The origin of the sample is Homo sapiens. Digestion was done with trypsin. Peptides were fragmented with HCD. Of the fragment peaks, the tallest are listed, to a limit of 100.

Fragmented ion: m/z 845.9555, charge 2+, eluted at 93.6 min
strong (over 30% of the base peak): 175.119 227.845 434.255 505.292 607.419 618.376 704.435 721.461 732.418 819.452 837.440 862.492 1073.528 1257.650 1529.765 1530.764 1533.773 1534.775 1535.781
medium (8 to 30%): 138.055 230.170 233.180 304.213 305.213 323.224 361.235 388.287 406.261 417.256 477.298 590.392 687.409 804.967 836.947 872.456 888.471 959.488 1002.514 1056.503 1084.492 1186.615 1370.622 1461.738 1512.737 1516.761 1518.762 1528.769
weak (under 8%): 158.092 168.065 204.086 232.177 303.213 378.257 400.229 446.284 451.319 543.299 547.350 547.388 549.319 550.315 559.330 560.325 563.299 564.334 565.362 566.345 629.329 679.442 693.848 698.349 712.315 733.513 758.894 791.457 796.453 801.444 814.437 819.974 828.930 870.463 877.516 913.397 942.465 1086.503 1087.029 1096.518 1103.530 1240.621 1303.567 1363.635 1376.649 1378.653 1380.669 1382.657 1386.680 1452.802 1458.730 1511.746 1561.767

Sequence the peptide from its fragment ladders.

Converting the precursor at m/z 845.9555 (2+) to neutral mass gives 1689.896 Da.

We read the y series from the C-terminus, starting from water plus a proton (19.018):
y1 175.119: +156.101 = R
y2 607.419: +432.300 = K(+304.21)
y3 721.461: +114.042 = N
y4 872.456: +150.995 = C(+47.98)
y5 959.488: +87.032 = S
y6 1073.528: +114.040 = N
y7 1186.615: +113.087 = L/I
y8 1257.650: +71.035 = A
Beyond the last y ion, up to the whole peptide (MH+): 433.25 = E with the terminal +304.21

b series from the N-terminal end, starting value H+ (1.007):
b1 434.255: +433.248 = E with the terminal +304.21
b2 505.292: +71.037 = A
b3 618.376: +113.084 = L/I
b4 732.418: +114.042 = N
b5 819.452: +87.034 = S
b? 1084.492: +265.040 = a gap of unknown composition
Last b -> MH+ - H2O (whole peptide): 588.40 = a gap that fits K(+304.21) + R (order open)

The matched peptide is [TMTpro]-EALNSC[Trioxidation]NK[TMTpro]R, calculated mass 1689.897 Da. The steps do not tell L from I, so the letters chosen there are not shown by the ladders.

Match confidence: fairly high
Peak annotations:
* 158.09 = y1-NH3
* 175.12 = y1
* 305.21 = whole tag
* 406.26 = a1
* 434.26 = b1
* 477.30 = a2
* 505.29 = b2
* 547.35 = int(NK[TMTpro])
* 607.42 = y2
* 618.38 = b3
* 629.33 = y8++
* 698.35 = int(C[Trioxidation]NK[TMTpro])
* 704.44 = y3-NH3
* 721.46 = y3
* 732.42 = b4
* 758.89 = b8++
* 791.46 = a5
* 801.44 = b5-H2O
* 819.45 = b5
* 836.95 = precursor-H2O++
* 837.44 = precursor-NH3++
* 872.46 = y4
* 942.47 = y5-NH3
* 959.49 = y5
* 1056.50 = y6-NH3
* 1073.53 = y6
* 1084.49 = b7
* 1186.62 = y7
* 1240.62 = y8-NH3
* 1257.65 = y8